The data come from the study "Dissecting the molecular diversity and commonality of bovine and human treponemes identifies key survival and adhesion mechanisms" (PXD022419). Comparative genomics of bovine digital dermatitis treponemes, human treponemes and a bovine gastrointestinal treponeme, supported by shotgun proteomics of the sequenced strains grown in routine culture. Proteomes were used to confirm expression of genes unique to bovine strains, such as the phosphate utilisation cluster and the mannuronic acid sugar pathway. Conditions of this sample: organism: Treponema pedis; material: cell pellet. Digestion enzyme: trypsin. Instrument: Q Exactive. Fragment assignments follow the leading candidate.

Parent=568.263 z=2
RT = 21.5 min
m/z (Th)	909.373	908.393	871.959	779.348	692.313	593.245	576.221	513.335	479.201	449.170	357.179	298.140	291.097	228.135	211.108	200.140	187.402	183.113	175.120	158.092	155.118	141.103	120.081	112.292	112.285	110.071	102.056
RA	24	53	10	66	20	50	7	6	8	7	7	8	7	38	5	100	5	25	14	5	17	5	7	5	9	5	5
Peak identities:
175.120: y1 +R
479.201: y4 +GSC[+57.0215]
593.245: y5 +N
692.313: y6 +V
779.348: y7 +S
908.393: y8 +E
228.135: b2 +NL
357.179: b3 +E
158.092: y1-17
576.221: y5-17
211.108: b2-17
200.140: a2
102.056: immonium E
Proposed peptide: NLESVNGSC[+57.0215]R (99%)
Modified residues: carbamidomethylation on C9; Chemical formula: C43H74N16O18S; Bond coverage: 6 of 9; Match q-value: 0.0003; From protein: (Fe-S)-binding protein (TPE_1246, S6A3P0); Order not fixed by the main ion series: N1-L2, G7-C9